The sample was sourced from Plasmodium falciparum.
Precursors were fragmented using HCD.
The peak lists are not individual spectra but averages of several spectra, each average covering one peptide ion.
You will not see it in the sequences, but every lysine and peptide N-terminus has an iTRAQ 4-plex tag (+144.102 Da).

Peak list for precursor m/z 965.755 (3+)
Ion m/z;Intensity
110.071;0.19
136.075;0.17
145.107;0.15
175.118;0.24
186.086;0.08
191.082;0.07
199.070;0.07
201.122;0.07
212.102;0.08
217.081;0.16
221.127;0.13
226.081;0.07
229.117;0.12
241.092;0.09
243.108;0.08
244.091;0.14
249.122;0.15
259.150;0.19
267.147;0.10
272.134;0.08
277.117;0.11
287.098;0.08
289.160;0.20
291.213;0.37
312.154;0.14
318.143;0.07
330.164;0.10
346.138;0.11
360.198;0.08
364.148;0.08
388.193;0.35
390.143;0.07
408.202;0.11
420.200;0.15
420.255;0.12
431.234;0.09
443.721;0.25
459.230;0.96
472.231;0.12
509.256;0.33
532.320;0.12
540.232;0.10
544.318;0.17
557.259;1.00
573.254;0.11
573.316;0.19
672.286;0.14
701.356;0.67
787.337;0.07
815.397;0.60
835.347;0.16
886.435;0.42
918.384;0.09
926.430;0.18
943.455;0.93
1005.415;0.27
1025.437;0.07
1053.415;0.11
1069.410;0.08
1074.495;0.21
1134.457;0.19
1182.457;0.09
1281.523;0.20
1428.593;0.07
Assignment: NEALENAGMLDTFFESM(ox)YDHMNR
P(correct): 65%
Could also be: NEALENAGM(ox)LDTFFESMYDHMNR 35%
Fragment matches (top candidate):
110.07 → imm(H)
136.08 → imm(Y)
145.11 → whole tag
175.12 → y1
186.09 → NA internal
199.07 → DT-H2O internal
201.12 → LD-CO internal
217.08 → DT internal
221.13 → TF-CO internal
226.08 → EN-H2O internal
229.12 → LD internal
243.11 → NAG internal
244.09 → EN internal
249.12 → TF internal
259.15 → b1
272.13 → y2-NH3
277.12 → FE internal
289.16 → y2
312.15 → LDT-H2O internal
330.16 → LDT internal
346.14 → DTF-H2O internal
360.20 → a2
364.15 → DTF internal
388.19 → b2
420.20 → y3
431.23 → a3
459.23 → b3
540.23 → y4-NH3
557.26 → y4
672.29 → y5
701.36 → b5
815.40 → b6
835.35 → y6
886.44 → b7
918.38 → y7-CH4SO
926.43 → b8-NH3
943.46 → b8
1005.42 → y16++
1069.41 → y8
1074.50 → b9
1134.46 → y9-CH4SO
1281.52 → y10-CH4SO
1428.59 → y11-CH4SO